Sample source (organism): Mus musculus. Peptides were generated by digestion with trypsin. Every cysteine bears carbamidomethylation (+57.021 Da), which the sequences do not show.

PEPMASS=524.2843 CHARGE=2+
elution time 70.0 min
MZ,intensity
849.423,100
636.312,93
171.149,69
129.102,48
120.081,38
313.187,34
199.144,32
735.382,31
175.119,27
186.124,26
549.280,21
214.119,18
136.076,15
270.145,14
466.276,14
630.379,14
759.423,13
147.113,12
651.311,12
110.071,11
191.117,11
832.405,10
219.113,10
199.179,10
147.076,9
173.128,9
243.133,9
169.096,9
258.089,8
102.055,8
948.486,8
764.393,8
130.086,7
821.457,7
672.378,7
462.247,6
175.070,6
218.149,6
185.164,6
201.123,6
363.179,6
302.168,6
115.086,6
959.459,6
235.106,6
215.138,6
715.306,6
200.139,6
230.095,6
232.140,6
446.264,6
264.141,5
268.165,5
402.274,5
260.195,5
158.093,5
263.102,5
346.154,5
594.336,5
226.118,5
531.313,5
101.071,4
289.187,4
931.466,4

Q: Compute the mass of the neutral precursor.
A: 1046.554 Da, the result of (m/z minus 1.00728) times 2.

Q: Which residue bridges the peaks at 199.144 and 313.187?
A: gap=114.043; residue=asparagine (N); residue mass=114.043

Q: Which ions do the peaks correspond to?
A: y1 +R (175.12) | y2 +G (232.14) | y3 +M (363.18) | y4 +V (462.25) | y5 +S (549.28) | y6 +S (636.31) | y7 +V (735.38) | y8 +N (849.42) | y9 +V (948.49) | b2 +VV (199.14) | b3 +N (313.19) | y1-NH3 (158.09) | y3-NH3 (346.15) | y9-NH3 (931.47) | a2 (171.15) | int SS-CO (147.08) | int SS (175.07) | int VN-CO (186.12) | int VN (214.12)

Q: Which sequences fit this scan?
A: VVNVSSVMGR (99%)

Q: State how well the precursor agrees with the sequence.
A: Error -0.2 ppm vs. calculated m/z 524.2844.

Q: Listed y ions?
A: y1, y2, y3, y4, y5, y6, y7, y8 and y9.

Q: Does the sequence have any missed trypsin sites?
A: None were missed.

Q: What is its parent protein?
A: Retinol dehydrogenase 16 (Rdh16, O54909), residues 159 to 168 (other genes whose proteins hold it: 1).